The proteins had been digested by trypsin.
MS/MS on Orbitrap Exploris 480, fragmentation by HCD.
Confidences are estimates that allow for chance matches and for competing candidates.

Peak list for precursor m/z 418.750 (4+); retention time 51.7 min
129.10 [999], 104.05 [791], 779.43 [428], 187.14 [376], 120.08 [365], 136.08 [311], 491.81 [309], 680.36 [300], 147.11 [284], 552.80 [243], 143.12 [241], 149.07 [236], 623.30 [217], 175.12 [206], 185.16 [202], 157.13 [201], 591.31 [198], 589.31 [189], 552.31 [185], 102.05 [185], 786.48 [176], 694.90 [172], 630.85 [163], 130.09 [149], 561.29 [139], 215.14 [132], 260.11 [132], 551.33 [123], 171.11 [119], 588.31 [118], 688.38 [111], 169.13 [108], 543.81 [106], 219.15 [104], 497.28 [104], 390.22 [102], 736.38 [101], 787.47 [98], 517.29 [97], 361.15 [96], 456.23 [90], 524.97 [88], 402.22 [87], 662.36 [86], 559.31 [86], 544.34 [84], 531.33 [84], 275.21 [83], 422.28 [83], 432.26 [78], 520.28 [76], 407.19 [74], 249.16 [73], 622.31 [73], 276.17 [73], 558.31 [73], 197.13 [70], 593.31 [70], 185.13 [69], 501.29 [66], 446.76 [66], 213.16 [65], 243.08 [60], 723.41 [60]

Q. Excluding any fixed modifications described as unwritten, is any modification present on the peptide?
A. No.

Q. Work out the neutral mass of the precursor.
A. A neutral mass of 1670.971 Da follows from (m/z − 1.00728) × 4.

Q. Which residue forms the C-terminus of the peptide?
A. K, lysine.

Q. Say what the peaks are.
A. 147.11 [y1 +K], 544.34 [y5], 786.48 [y7 +NK], 491.81 [y9^2+ +PV], 630.85 [y11^2+ +YD], 694.90 [y12^2+ +K], 501.29 [y13^3+ +L], 524.97 [y14^3+ +A], 171.11 [b2 +VA], 129.10 [y1-H2O], 130.09 [y1-NH3], 143.12 [a2], 407.19 [KYD internal], 520.28 [LKYD internal], 136.08 [immonium Y]

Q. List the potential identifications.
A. VALKYDPVNKVNAIK
Chance of being right: 99%

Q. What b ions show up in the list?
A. b2.

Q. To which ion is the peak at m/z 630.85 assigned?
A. The ion observed at m/z 630.85 is y11^2+. It represents the last 11 residues (YDPVNKVNAIK), charge 2+.

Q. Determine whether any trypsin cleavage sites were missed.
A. Cleavage was missed after K4 and K10, for a total of 2.